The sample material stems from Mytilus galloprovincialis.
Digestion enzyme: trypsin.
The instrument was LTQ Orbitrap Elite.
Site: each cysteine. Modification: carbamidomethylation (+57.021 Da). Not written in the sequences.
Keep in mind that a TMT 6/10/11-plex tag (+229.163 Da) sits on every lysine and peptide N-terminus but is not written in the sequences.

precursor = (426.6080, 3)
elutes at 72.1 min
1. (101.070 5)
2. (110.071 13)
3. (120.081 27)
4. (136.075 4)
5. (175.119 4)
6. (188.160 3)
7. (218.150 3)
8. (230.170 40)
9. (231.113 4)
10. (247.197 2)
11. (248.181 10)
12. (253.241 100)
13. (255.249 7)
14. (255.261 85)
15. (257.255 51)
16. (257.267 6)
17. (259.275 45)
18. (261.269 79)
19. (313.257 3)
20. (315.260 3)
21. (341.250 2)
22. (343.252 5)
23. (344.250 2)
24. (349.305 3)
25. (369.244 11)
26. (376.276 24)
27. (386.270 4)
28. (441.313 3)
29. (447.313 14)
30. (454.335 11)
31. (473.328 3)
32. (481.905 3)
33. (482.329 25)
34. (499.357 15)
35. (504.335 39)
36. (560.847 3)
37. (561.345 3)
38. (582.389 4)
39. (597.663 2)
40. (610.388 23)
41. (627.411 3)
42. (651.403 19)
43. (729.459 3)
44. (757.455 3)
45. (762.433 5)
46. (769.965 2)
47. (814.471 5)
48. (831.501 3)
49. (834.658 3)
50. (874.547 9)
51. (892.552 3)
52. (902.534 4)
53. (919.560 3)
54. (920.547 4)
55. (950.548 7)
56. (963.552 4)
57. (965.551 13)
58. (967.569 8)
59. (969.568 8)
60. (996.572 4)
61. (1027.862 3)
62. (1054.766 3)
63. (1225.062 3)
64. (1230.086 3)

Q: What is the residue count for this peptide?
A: It has 7 residues.

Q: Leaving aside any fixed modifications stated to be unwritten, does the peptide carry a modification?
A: No modification to report.

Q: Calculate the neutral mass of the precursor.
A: The m/z less the proton mass (1.00728), all multiplied by 3, is 1276.802 Da.

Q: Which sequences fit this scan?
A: RIQFGAK
How sure: 99%

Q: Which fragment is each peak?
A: 376.276 is y1 | 447.313 is y2 | 504.335 is y3 | 651.403 is y4 | 892.552 is y6 | 386.270 is b1 | 499.357 is b2 | 627.411 is b3 | 831.501 is b5 | 902.534 is b6 | 762.433 is y5-NH3 | 482.329 is b2-NH3 | 610.388 is b3-NH3 | 757.455 is b4-NH3 | 814.471 is b5-NH3 | 874.547 is a6 | 101.070 is imm. Q | 120.081 is imm. F | 230.170 is cleaved tag

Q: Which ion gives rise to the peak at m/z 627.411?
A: m/z 627.411 is labelled b3, which refers to the first 3 residues (RIQ), charge 1+.

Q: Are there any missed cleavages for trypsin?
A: No cut occurred after R1, so the count is 1.

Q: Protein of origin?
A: Amine oxidase domain-containing protein (MGAL_10B084711, A0A8B6G0C0), residues 352 to 358.

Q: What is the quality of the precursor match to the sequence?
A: The mass error is 0.0 ppm, as the calculated m/z is 426.6080.